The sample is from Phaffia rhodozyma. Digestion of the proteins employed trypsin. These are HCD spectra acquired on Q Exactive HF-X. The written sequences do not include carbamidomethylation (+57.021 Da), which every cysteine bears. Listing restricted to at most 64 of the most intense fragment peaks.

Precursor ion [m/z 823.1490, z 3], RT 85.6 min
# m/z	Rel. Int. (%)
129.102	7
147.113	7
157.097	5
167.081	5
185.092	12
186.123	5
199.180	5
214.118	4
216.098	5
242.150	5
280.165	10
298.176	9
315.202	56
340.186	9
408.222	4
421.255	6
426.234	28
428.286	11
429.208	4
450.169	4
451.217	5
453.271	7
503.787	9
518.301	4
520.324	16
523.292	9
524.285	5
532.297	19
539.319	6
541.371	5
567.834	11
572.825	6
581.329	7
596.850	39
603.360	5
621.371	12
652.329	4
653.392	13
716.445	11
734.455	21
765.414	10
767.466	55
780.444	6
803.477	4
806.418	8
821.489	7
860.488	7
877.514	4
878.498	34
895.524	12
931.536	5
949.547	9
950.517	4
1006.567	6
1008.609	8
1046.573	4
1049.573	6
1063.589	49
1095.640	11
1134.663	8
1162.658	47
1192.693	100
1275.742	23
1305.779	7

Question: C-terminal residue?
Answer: Lysine, symbol K.

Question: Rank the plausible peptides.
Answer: LLGHVTISQGGVLPSIQPELLPAK
Probability: 99%

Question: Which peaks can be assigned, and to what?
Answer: y11 1192.693; y3 315.202; y7 767.466; b11 1063.589; b12 1162.658; y11++ 596.850; y8-NH3 878.498; int PSIQ 426.234; b13 1275.742; b7 734.455; b11++ 532.297; b5 520.324; y12++ 653.392; b6 621.371; int PS 185.092; y8 895.524; b7-H2O 716.445; y4 428.286; y10 1095.640; int PEL 340.186; y3-NH3 298.176; b11-H2O++ 523.292; b9 949.547; b10++ 503.787; a12 1134.663; y9 1008.609; y12 1305.779; b8 821.489; y1-H2O 129.102; y1 147.113; int PELL 453.271; b4 421.255; b10 1006.567; y10-H2O++ 539.319; b12-H2O++ 572.825; int GV 157.097; b6-H2O 603.360; int SQ 216.098; b9-H2O 931.536; y5 541.371; int IQ 242.150; int PS-H2O 167.081; a2 199.180; int GGV 214.118; int PSIQPE 652.329; y8-H2O 877.514; b8-H2O 803.477

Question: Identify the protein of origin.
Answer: Histone H2A (A0A0F7SGU4), residues 145 to 168; the same sequence is also encoded elsewhere (other genes: 2).

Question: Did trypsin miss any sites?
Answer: None.

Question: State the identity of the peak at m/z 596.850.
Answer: The annotation at m/z 596.850 is y11++, which stands for the last 11 residues (PSIQPELLPAK), charge 2+.